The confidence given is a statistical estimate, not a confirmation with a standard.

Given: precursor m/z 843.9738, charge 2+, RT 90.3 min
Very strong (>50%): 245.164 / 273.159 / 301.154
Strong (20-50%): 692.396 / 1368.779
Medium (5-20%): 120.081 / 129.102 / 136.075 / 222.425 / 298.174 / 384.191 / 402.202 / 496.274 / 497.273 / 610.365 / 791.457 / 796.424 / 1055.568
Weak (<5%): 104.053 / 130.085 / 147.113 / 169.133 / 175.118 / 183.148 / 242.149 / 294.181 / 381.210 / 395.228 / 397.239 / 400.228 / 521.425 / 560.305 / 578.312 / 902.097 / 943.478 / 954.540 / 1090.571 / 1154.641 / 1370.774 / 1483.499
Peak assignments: 120.081 = imm. F, 129.102 = y1-18, 130.085 = y1-17, 136.075 = imm. Y, 147.113 = y1, 294.181 = y2, 298.174 = internal PVT, 301.154 = b2-18, 395.228 = y3, 402.202 = b3-18, 496.274 = y4, 578.312 = y5-17, 692.396 = y6, 791.457 = y7, 954.540 = y8, 1055.568 = y9, 1154.641 = y10, 1368.779 = y12
Top hit: [+42.0106]-LYTLVTYVPVTTFK
Estimated confidence: 0.99
Other contenders: none
Modified residues: acetylation on the N-terminus
Calculated mass: 1685.9280 Da
Precursor mass error: +3.0 ppm
Organism: Homo sapiens
Residues the ladder does not order: L1-Y2, T3-L4, P9-V10

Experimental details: Species sampled: Homo sapiens. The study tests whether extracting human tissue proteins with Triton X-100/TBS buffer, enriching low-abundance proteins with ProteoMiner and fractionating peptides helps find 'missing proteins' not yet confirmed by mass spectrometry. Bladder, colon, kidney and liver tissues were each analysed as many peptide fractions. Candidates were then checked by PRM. Conditions of this sample: material: liver tissue; method: LC-MS/MS, Q Exactive HF. The sample was digested using trypsin. The fragments were produced by HCD.